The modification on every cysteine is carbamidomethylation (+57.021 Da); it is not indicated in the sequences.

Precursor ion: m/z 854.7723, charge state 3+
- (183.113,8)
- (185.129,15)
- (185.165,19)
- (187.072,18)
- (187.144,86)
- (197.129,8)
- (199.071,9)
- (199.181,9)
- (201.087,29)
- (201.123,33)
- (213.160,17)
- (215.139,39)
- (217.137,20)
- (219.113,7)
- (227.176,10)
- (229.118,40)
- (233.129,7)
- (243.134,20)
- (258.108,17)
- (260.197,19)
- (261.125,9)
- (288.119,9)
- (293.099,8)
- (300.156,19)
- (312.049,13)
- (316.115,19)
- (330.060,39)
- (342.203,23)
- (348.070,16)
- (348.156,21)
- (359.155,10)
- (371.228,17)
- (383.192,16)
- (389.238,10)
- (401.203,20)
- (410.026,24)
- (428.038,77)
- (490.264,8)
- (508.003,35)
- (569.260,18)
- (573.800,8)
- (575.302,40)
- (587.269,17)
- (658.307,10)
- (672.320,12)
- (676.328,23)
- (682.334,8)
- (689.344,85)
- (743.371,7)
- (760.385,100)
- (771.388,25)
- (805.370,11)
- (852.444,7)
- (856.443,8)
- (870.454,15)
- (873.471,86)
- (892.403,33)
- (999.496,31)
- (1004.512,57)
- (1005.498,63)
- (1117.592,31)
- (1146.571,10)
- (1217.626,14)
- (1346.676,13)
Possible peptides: {"LDIATGEAVEFAEVLMIANGEEIK": "99%"}
Elemental formula: C113H184N26O39S; Calculated monoisotopic mass: 2561.2935 Da; Mass error: +0.6 ppm; Share of listed intensity explained: 60%; Residues the ladder does not order: L1-D2, A4-A8, A12-V14, G20-E21, I23-K24
What each peak is: internal IA (185.129), internal VL-CO (185.165), internal GE (187.072), internal EA (201.087), a2 (201.123), internal VL (213.160), internal EI-CO (215.139), internal FA (219.113), b2 (229.118), internal EI (243.134), internal GEA (258.108), y2 (260.197), internal TGE (288.119), internal DIA (300.156), internal GEE (316.115), b3 (342.203), internal EFA (348.156), internal ATGE (359.155), y3-H2O (371.228), y3 (389.238), internal DIAT (401.203), y5 (575.302), y6-NH3 (672.320), b7-H2O (682.334), y6 (689.344), y7 (760.385), b8 (771.388), b9-H2O (852.444), y8-NH3 (856.443), b9 (870.454), y8 (873.471), b10 (999.496), y9 (1004.512), y10 (1117.592), b11 (1146.571)

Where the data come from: The proteins underwent trypsin digestion.